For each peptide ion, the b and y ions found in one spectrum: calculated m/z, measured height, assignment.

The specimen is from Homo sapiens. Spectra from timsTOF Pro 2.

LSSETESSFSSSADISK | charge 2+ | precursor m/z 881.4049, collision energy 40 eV
1244.564/37 y12
1115.521/72 y11
941.457/72 y9
821.352/71 b8
794.389/65 y8
734.320/77 b7
707.357/100 y7
647.288/74 b6
533.293/67 y5
462.256/88 y4
417.198/100 b4

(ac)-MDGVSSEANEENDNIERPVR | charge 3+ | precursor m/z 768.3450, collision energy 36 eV
1065.488/34 y19 2+
1007.975/31 y18 2+
998.538/11 y8
979.464/39 y17 2+
929.930/100 y16 2+
886.414/35 y15 2+
883.511/15 y7
842.898/45 y14 2+
819.319/14 b8
778.377/32 y13 2+
769.468/24 y6
748.282/39 b7
742.858/37 y12 2+
685.837/43 y11 2+
656.384/23 y5
621.315/36 y10 2+
556.794/7 y9 2+
532.207/31 b5
527.341/27 y4
445.175/94 b4
442.259/33 y7 2+
371.240/32 y3
346.107/71 b3
289.085/62 b2

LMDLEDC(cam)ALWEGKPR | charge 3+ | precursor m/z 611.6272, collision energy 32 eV
1360.631/28 y11
1231.589/42 y10
956.531/33 y8
948.380/22 b8
885.494/24 y7
860.395/100 y14 2+
794.875/86 y13 2+
772.410/72 y6
737.361/88 y12 2+
680.819/59 y11 2+
616.298/49 y10 2+
602.285/69 b5
586.331/49 y5
558.785/52 y9 2+
478.769/57 y8 2+
457.288/90 y4
360.159/87 b3
272.172/72 y2
245.132/25 b2

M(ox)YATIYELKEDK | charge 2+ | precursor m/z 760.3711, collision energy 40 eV
1209.636/26 y10
1138.599/26 y9
1037.551/91 y8
924.467/61 y7
761.404/76 y6
632.361/14 y5
596.275/100 b5
519.277/41 y4
483.191/27 b4
391.182/32 y3
382.143/53 b3
311.106/80 b2

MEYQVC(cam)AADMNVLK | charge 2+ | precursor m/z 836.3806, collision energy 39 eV
1120.549/66 y10
1021.481/99 y9
882.348/65 b7
790.413/93 y7
473.308/100 y4

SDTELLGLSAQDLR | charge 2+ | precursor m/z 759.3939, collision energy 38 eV
1085.631/7 y10
972.547/14 y9
859.463/100 y8
829.430/15 b8
802.442/14 y7
716.346/20 b7
689.358/38 y6
659.325/14 b6
602.326/27 y5
546.241/41 b5
531.289/15 y4
433.157/24 b4
403.230/21 y3
304.114/21 b3
288.203/13 y2
203.066/21 b2

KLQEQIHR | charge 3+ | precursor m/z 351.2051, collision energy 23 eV
810.422/38 y6
682.363/82 y5
553.320/68 y4
370.245/100 b3
312.178/83 y2